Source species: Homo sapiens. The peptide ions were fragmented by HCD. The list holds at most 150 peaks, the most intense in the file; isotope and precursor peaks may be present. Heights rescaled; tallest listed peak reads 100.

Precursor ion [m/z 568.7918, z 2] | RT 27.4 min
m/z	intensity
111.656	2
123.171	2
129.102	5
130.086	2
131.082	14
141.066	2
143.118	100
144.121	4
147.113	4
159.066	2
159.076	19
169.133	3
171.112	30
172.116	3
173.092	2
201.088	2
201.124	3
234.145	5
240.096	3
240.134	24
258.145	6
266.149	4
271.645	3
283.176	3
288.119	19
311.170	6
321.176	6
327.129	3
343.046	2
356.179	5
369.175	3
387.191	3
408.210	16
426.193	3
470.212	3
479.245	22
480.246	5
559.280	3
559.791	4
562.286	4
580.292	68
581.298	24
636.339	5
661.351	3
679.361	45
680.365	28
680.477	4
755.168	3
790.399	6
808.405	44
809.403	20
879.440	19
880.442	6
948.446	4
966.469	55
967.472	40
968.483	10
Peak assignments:
a2: 143.118
y6: 580.292
y10: 966.469
y7: 679.361
y8: 808.405
y10 iso1: 967.472
b2: 171.112
y7 iso1: 680.365
y6 iso1: 581.298
b3-H2O: 240.134
y5: 479.245
y8 iso1: 809.403
int. SAE: 288.119
y9: 879.440
int. SA: 159.076
y4: 408.210
int. SA-CO: 131.082
y10 iso2: 968.483
b4-H2O: 311.170
b3: 258.145
y3: 321.176
y9 iso1: 880.442
y8-H2O: 790.399
y5 iso1: 480.246
y2: 234.145
y1-H2O: 129.102
a2 iso1: 144.121
parent-H2O++: 559.791
y1: 147.113
y6-H2O: 562.286
b2 iso1: 172.116
y7-H2O: 661.351
int. IS: 201.124
int. AE: 201.088
int. TA: 173.092
y1-NH3: 130.086
int. SA-H2O: 141.066
Candidate: GISAEVTASSSK
Est. probability: 99%
PTMs: none | Formula: C46H81N13O20 | Precursor error: -2.7 ppm | Backbone bonds with an ion: 10 of 11 | Organism: Homo sapiens | Order not fixed by the main ion series: G1-I2